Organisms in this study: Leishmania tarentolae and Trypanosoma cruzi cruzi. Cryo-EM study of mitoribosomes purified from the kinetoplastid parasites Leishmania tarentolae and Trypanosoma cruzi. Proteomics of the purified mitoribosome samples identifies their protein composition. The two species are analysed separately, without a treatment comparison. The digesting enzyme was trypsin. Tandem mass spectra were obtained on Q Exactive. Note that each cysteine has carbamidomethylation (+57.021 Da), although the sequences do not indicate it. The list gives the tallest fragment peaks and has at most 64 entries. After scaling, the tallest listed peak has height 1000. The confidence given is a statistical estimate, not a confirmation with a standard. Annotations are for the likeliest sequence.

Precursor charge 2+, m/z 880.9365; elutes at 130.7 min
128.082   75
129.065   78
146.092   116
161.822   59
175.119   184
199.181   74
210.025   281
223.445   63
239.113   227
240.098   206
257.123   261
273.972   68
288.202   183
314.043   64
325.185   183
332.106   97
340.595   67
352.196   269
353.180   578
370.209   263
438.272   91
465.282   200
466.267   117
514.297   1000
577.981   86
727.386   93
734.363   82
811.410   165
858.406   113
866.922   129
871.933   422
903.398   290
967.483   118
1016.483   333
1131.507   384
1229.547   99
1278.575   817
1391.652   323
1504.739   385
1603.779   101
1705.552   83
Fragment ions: y4 (514.297) | y10 (1278.575) | b3-NH3 (353.180) | parent-H2O(2+) (871.933) | y12 (1504.739) | y9 (1131.507) | y8 (1016.483) | y11 (1391.652) | y7 (903.398) | b3-H2O (352.196) | b3 (370.209) | b2 (257.123) | b2-H2O (239.113) | b2-NH3 (240.098) | b4-H2O (465.282) | y1 (175.119) | y2 (288.202) | b4-NH3 (466.267) | b10-H2O (1229.547) | b6-H2O (727.386)
Assignment: QQLIFDLCNDPELR - near certain
PTMs: only the fixed ones; Chemical formula: C76H121N21O25S; Calculated monoisotopic mass: 1759.8563 Da; Precursor error: +1.2 ppm; Matched intensity: 75%; Bond coverage: 9 of 13; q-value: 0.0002; Precursor neutral mass: 1759.858 Da; Stretches of unproven order: C8-D10, P11-E12